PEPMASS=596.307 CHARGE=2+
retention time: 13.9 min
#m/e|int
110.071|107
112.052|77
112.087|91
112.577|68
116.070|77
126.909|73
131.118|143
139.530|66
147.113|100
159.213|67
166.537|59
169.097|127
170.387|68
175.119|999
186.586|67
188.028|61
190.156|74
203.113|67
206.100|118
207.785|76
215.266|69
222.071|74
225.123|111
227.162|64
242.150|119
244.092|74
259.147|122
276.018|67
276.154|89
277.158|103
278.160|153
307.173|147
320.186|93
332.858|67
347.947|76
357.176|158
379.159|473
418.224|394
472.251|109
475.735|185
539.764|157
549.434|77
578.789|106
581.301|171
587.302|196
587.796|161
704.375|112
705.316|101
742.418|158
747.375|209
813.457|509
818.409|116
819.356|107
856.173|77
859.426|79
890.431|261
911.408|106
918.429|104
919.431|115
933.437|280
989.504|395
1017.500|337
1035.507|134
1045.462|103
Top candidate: LQDAPSGQVVR and a sodium ion in place of a proton (+21.982 Da), position not fixed by the fragments
Confidence in the match: 90%
Observed mass: 1190.599 Da
Peaks accounted for:
ion	m/z
immonium R-NH3	112.087
internal-AP	169.097
y(1)	175.119
b(2)-NH3	225.123
b(2)	242.150
b(3)	379.159
y(9)²⁺	475.735
y(10)²⁺	539.764
parent-H2O²⁺	587.302
parent-NH3²⁺	587.796
y(7)	742.418
y(8)	813.457
b(8)	819.356
a(9)	890.431
b(9)	918.429
b(9)+i	919.431
y(9)-NH3	933.437
a(10)	989.504
b(10)	1017.500

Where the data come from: Proteolysis was carried out with trypsin. Instrument: Q Exactive.